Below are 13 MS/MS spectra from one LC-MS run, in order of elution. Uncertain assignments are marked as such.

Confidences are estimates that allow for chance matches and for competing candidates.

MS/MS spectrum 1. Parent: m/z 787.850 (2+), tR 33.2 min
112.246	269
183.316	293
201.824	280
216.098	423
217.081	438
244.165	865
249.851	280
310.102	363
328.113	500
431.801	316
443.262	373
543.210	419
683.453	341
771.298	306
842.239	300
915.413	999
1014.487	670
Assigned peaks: 216.098 -> SQ internal | 217.081 -> b2 | 244.165 -> y2 | 328.113 -> b3-H2O | 443.262 -> y4 | 915.413 -> y8 | 1014.487 -> y9
Rank 1: ESESQVENNDAQPK, 90%
Formula: C62H99N19O29; Order not fixed by the main ion series: E1-S2, E3-Q5, E7-D10, A11-Q12, P13-K14

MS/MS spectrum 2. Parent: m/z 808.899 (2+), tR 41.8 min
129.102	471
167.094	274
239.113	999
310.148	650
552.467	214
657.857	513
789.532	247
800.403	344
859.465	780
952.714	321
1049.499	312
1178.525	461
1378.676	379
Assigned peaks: 129.102 -> y1-H2O | 239.113 -> b2 | 310.148 -> b3 | 1049.499 -> y9 | 1178.525 -> y10
Rank 1: THAKEEEINSMQAK at M+1, 85%; else another sequence or form, 15%
Formula: C66H110N20O25S; Order not fixed by the main ion series: T1-H2, E6-K14

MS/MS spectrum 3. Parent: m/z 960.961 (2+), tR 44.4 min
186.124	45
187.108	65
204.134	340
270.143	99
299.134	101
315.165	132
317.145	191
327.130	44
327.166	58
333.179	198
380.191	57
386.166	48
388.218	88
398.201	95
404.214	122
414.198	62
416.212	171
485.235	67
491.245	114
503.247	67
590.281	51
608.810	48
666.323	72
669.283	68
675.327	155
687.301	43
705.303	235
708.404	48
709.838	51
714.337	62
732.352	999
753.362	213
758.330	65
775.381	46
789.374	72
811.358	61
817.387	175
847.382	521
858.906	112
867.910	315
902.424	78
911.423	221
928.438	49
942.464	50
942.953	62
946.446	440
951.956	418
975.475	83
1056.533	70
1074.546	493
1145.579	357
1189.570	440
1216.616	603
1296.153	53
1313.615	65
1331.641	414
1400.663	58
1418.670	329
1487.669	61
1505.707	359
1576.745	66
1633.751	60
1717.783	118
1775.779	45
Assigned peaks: 186.124 -> y2-H2O | 187.108 -> b2 | 204.134 -> y2 | 270.143 -> b3-H2O | 315.165 -> y3-H2O | 317.145 -> STGA internal | 327.166 -> b4-H2O | 333.179 -> y3 | 388.218 -> a5 | 398.201 -> b5-H2O | 404.214 -> y4 | 416.212 -> b5 | 485.235 -> b6-H2O | 491.245 -> y5 | 503.247 -> b6 | 590.281 -> b7 | 608.810 -> y13++ | 666.323 -> y14++ | 675.327 -> y7 | 687.301 -> b8-H2O | 705.303 -> b8 | 709.838 -> y15++ | 714.337 -> y8-H2O | 732.352 -> y8 | 753.362 -> y16++ | 758.330 -> b9-H2O | 817.387 -> y18++ | 847.382 -> b10 | 858.906 -> y19-H2O++ | 867.910 -> y19++ | 902.424 -> y20-H2O++ | 911.423 -> y20++ | 928.438 -> y10-H2O | 946.446 -> y10 | 951.956 -> precursor-H2O++ | 975.475 -> b11 | 1056.533 -> b12-H2O | 1074.546 -> b12 | 1145.579 -> y12 | 1189.570 -> b13 | 1216.616 -> y13 | 1313.615 -> y14-H2O | 1331.641 -> y14 | 1400.663 -> y15-H2O | 1418.670 -> y15 | 1505.707 -> y16 | 1576.745 -> y17 | 1633.751 -> y18 | 1717.783 -> b19
Rank 1: VSTGASSN(deam)AAKVDGPSSAEGK, 99%
Formula: C77H129N23O34; Order not fixed by the main ion series: P15-S16, G20-K21

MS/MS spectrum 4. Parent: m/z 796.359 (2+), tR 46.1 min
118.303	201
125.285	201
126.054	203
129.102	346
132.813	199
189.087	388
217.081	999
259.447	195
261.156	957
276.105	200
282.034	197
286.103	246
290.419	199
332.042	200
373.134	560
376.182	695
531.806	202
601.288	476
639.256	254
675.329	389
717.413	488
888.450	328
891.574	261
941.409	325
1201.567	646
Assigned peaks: 129.102 -> y1-H2O | 189.087 -> a2 | 217.081 -> b2 | 261.156 -> y2 | 286.103 -> b3-H2O | 373.134 -> b4-H2O | 376.182 -> y3 | 601.288 -> y11++ | 675.329 -> y6 | 888.450 -> y8 | 1201.567 -> y11
Rank 1: SESSPSENVEAVN(deam)NK, 85%; else another sequence or form, 15%
Formula: C63H102N18O30; Order not fixed by the main ion series: S1-E2, P5-E7, N8-V9, E10-V12, N14-K15

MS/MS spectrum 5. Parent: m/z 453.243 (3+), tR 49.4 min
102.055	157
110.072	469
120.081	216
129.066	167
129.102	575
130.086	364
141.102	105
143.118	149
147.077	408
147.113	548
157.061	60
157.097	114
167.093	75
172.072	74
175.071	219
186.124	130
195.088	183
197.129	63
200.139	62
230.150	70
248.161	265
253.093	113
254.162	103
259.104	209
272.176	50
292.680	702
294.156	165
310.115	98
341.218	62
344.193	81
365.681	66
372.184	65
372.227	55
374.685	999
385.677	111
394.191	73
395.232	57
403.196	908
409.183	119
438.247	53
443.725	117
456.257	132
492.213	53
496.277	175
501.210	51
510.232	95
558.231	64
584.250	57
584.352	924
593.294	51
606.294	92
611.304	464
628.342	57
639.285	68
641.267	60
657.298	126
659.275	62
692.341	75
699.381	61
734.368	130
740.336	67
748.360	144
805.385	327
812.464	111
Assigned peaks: 129.102 -> y1-H2O | 130.086 -> y1-NH3 | 147.077 -> a2 | 147.113 -> y1 | 157.061 -> b2-H2O | 157.097 -> y3-H2O++ | 175.071 -> b2 | 259.104 -> SGN internal | 292.680 -> y5++ | 341.218 -> NIL internal | 438.247 -> PRPS internal | 584.352 -> y5 | 699.381 -> y6 | 812.464 -> y7
Rank 1: SSSGNILDPRPSK, 70%; else another sequence or form, 30%

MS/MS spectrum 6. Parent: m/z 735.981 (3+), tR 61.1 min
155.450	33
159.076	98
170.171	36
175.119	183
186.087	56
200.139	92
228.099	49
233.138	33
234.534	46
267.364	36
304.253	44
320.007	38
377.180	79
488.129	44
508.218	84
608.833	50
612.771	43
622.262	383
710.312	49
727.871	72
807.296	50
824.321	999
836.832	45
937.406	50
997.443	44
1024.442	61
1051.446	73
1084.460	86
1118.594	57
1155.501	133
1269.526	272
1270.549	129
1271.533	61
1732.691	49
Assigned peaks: 159.076 -> b2 | 175.119 -> y1 | 186.087 -> AN internal | 228.099 -> b3-H2O | 377.180 -> y3 | 508.218 -> y4 | 622.262 -> y5 | 807.296 -> y7-NH3 | 824.321 -> y7 | 937.406 -> y8 | 1024.442 -> y19++ | 1051.446 -> y9 | 1084.460 -> b11 | 1155.501 -> b12 | 1269.526 -> b13
Rank 1: ASSGIEAHSDEANISN(deam)NMSDR, 75%; else ASSGIEAHSDEANISNN(deam)MSDR, 15%
Too few site-determining ions to place the modification firmly.

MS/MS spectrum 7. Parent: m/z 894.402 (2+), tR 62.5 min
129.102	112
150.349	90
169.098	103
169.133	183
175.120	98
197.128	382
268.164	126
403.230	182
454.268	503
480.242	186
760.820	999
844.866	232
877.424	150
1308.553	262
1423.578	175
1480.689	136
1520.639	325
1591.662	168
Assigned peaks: 169.098 -> PA internal | 169.133 -> a2 | 175.120 -> y1 | 197.128 -> b2 | 268.164 -> b3 | 403.230 -> y3 | 480.242 -> b5 | 760.820 -> y14++ | 844.866 -> y16++ | 1308.553 -> y12 | 1423.578 -> y13 | 1520.639 -> y14 | 1591.662 -> y15
Rank 1: VPAPN(deam)GETAEESSDVER, 90%
Formula: C72H114N20O33; Order not fixed by the main ion series: G6-D14, V15-E16

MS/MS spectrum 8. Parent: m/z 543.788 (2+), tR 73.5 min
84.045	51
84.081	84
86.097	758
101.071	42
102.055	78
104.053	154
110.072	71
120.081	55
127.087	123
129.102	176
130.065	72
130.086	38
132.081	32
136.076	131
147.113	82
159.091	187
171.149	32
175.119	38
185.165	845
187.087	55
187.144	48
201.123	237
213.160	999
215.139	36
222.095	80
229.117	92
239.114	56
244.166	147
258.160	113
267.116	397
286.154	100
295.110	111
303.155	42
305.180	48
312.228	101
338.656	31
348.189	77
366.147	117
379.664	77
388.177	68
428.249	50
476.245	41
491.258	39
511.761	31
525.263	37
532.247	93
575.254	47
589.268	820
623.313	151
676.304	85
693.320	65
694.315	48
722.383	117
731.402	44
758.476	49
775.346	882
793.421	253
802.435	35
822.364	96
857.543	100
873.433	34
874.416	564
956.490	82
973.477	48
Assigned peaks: 84.045 -> E-H2O immonium | 86.097 -> L/I immonium | 102.055 -> E immonium | 159.091 -> W immonium | 185.165 -> a2 | 213.160 -> b2 | 258.160 -> VW-CO internal | 286.154 -> VW internal | 312.228 -> b3 | 379.664 -> y7-NH3++ | 388.177 -> y7++ | 532.247 -> y5 | 589.268 -> y6 | 775.346 -> y7 | 874.416 -> y8 | 973.477 -> y9
Rank 1: LVVWGGNRGE, 99%
Formula: C48H75N15O14; Order not fixed by the main ion series: G6-E10

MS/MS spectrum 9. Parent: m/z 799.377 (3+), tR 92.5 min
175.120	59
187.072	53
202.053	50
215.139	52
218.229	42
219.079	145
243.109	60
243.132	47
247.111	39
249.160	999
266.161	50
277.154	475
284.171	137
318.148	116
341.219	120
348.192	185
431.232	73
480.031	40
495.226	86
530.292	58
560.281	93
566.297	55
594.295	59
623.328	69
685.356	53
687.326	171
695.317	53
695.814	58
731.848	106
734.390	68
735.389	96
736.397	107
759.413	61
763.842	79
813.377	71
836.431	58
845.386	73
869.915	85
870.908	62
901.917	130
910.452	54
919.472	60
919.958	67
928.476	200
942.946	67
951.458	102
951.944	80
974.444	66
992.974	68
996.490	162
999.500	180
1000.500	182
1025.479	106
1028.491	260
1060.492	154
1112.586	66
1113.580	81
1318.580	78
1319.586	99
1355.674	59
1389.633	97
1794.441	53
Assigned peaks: 219.079 -> AM(ox) internal | 247.111 -> M(ox)V internal | 249.160 -> a2 | 266.161 -> y2-H2O | 277.154 -> b2 | 284.171 -> y2 | 318.148 -> AM(ox)V internal | 348.192 -> b3 | 431.232 -> b4-CH4SO | 495.226 -> b4 | 566.297 -> a5 | 594.295 -> b5 | 695.317 -> y13++ | 695.814 -> y13++ isotope | 763.842 -> y14++ | 845.386 -> y15++ | 901.917 -> y16++ | 942.946 -> y17-NH3++ | 951.458 -> y17++ | 1028.491 -> y19-CH4SO++ | 1060.492 -> y19++ | 1318.580 -> y12 | 1319.586 -> y12 isotope | 1389.633 -> y13
Rank 1: YLAM(ox)VLYHAGDMAGAIM(diox)QQHK, 20%; else YLAM(ox)VLYHAGDM(diox)AGAIMQQHK, 15%; else another sequence or form, 65%
Too few site-determining ions to place the modification firmly.

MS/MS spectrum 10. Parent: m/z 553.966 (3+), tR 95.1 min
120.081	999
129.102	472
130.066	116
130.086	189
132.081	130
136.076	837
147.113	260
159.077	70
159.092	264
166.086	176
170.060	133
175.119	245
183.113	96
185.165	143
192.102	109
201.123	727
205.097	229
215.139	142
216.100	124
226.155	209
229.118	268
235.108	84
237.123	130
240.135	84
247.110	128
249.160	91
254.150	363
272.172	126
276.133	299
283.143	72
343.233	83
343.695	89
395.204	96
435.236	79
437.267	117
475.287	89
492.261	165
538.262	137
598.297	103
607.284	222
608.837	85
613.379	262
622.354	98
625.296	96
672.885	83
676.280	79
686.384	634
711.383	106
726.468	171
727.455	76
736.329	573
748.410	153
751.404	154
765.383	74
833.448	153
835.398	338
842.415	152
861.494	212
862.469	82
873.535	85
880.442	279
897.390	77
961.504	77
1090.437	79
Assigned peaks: 120.081 -> F immonium | 129.102 -> y1-H2O | 130.086 -> y1-NH3 | 147.113 -> y1 | 159.092 -> W immonium | 343.233 -> y3 | 437.267 -> y7++ | 608.837 -> y10++ | 613.379 -> y5 | 672.885 -> y11++ | 726.468 -> y6 | 873.535 -> y7
Rank 1: WEKLDN(deam)FINRPVK, 90%
Formula: C77H118N20O21; Taxon: Escherichia coli; Order not fixed by the main ion series: W1-E2, L4-N6, N9-R10, P11-V12

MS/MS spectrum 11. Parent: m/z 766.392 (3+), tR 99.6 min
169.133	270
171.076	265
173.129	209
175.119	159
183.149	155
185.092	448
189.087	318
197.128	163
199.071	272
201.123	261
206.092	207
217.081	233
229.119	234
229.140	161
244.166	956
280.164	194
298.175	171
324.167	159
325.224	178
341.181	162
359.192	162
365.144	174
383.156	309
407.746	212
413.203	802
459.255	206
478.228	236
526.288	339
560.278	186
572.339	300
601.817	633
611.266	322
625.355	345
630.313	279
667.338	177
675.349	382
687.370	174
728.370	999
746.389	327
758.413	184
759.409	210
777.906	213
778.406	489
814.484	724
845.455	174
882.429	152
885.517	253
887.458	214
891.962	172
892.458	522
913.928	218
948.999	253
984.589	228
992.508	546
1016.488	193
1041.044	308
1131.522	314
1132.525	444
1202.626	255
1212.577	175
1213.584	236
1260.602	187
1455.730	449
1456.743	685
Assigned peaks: 189.087 -> a2 | 199.071 -> b2-H2O | 217.081 -> b2 | 244.166 -> y2 | 280.164 -> PSL-H2O internal | 298.175 -> PSL internal | 325.224 -> PVK internal | 383.156 -> b4-H2O | 413.203 -> PSLD internal | 459.255 -> y4 | 526.288 -> PSLDI internal | 572.339 -> y5 | 611.266 -> b6-H2O | 625.355 -> PSLDIV internal | 630.313 -> y11++ | 687.370 -> y6 | 728.370 -> y13++ | 758.413 -> y7 | 777.906 -> y14++ | 778.406 -> y14++ isotope | 887.458 -> y8 | 891.962 -> y16++ | 892.458 -> y16++ isotope | 1016.488 -> y9 | 1131.522 -> y10 | 1132.525 -> y10 isotope | 1455.730 -> y13 | 1456.743 -> y13 isotope
Rank 1: ESPSLDIVPVKDEEADISQPK at M+1, 99%
Formula: C99H162N24O38; Order not fixed by the main ion series: E1-S2, P3-L5, D6-I7, P9-V10, S18-Q19, P20-K21

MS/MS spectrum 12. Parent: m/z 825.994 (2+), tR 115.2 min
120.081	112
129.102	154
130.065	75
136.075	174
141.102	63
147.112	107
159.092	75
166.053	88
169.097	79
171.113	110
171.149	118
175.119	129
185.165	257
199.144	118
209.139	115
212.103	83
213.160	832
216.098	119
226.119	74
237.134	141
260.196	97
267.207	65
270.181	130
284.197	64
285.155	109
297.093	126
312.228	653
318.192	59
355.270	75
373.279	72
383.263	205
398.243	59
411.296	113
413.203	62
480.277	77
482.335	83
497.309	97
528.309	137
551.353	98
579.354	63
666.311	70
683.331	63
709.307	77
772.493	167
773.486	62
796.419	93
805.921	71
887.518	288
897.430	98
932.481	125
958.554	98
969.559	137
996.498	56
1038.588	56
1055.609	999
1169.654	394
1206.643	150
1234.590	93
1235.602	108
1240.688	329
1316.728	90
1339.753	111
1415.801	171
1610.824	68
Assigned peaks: 129.102 -> y1-H2O | 141.102 -> PA-CO internal | 147.112 -> y1 | 169.097 -> PA internal | 171.113 -> VA internal | 171.149 -> VV-CO internal | 185.165 -> a2 | 199.144 -> VV internal | 212.103 -> NP internal | 213.160 -> b2 | 216.098 -> TN internal | 260.196 -> y2 | 270.181 -> VVA internal | 285.155 -> VAN internal | 312.228 -> b3 | 355.270 -> y3-H2O | 373.279 -> y3 | 383.263 -> LVVA internal | 411.296 -> b4 | 482.335 -> b5 | 528.309 -> y10++ | 579.354 -> b6-NH3 | 772.493 -> y7 | 887.518 -> y8 | 958.554 -> y9 | 1038.588 -> y10-NH3 | 1055.609 -> y10 | 1169.654 -> y11 | 1240.688 -> y12 | 1339.753 -> y13
Rank 1: VLVVANPAN(deam)TNALILK, 90%; else VLVVANPANTN(deam)ALILK, 10%
Too few site-determining ions to place the modification firmly.
Formula: C75H131N19O22; Order not fixed by the main ion series: V1-L2, T10-L13

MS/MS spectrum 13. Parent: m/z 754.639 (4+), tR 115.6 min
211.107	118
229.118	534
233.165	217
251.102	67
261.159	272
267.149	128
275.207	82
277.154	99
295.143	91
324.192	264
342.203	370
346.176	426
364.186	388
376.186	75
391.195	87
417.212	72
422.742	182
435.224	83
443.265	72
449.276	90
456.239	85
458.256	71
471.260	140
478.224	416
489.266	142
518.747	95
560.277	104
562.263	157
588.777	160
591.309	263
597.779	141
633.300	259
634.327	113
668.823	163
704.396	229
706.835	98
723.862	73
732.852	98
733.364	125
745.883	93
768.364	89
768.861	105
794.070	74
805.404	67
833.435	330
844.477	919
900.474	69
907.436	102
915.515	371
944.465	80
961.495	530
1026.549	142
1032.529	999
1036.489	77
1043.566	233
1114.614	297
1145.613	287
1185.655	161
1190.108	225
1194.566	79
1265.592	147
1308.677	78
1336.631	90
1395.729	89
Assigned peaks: 211.107 -> b2-H2O | 229.118 -> b2 | 267.149 -> y4++ | 275.207 -> y2 | 324.192 -> b3-H2O | 342.203 -> b3 | 422.742 -> y7++ | 456.239 -> PAMR internal | 458.256 -> y8++ | 471.260 -> b4-H2O | 489.266 -> b4 | 634.327 -> b11-H2O++ | 844.477 -> y7 | 915.515 -> y8 | 1026.549 -> y9-NH3 | 1043.566 -> y9 | 1114.614 -> y10 | 1185.655 -> y11 | 1190.108 -> y22++ | 1395.729 -> b12-H2O
Rank 1: EVLFFPAMRPPQEESAAAQAPLTEEKK at M+1, 90%
Formula: C135H212N34O42S; Order not fixed by the main ion series: E1-V2, P6-A16, P21-T23

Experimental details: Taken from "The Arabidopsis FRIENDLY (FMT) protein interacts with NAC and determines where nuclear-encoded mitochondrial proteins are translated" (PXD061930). The sample comes from Arabidopsis thaliana. Seedlings grown 8 days in liquid medium, labelled 6 h with 100 µM biotin (optionally 1 h cycloheximide pre-treatment); streptavidin purification of biotinylated proteins, on-bead trypsin digestion; EASY-nLC 1000 with Q Exactive Plus. Experimental condition: material: seedlings; time: 8 days growth, 6 h biotin labelling; medium: liquid medium; extract: streptavidin-purified biotinylated proteins, on-bead trypsin digest. The proteins underwent trypsin digestion. The data come from Q Exactive Plus.